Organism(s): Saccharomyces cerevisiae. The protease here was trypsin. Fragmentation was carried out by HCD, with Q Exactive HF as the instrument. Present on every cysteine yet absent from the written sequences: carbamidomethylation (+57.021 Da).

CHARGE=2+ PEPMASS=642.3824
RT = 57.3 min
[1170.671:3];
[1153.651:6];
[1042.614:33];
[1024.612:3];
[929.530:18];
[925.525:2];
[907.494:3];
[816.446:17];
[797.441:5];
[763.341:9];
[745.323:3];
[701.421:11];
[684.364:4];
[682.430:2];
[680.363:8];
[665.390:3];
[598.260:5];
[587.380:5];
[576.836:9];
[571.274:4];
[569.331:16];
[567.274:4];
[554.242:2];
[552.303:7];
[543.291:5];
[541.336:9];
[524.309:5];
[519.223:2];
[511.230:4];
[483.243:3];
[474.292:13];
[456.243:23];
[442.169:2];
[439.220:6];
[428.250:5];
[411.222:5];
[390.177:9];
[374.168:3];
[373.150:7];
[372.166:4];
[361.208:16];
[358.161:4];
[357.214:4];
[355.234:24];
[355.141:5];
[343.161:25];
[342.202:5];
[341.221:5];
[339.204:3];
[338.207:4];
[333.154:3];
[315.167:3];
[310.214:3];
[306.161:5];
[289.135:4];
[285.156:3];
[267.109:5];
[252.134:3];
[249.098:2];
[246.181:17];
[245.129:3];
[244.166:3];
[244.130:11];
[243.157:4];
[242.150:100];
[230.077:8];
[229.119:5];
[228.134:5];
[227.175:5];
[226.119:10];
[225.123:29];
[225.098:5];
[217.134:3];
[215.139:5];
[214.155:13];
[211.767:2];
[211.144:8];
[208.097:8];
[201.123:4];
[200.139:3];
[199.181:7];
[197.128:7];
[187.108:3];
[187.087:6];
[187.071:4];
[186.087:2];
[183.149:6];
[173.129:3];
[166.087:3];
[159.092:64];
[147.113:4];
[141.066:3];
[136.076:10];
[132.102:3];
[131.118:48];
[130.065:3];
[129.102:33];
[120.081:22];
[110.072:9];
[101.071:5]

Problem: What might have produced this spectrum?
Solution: IQLIDNLLDKV
ID confidence: confident, 99%

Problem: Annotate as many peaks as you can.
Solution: 242.15 b_2, 1042.61 y_9, 225.12 b_2-NH3, 343.16 int. IDN, 355.23 b_3, 456.24 int. LIDN, 929.53 y_8, 246.18 y_2, 816.45 y_7, 361.21 y_3, 214.16 a_2, 474.29 y_4, 701.42 y_6, 576.84 y_10-H2O++, 680.36 b_6-NH3, 1153.65 y_10-NH3, 587.38 y_5, 341.22 int. NLL, 342.20 int. LID, 101.07 immonium Q, 357.21 int. LDK, 338.21 b_3-NH3, 1170.67 y_10, 1024.61 y_9-H2O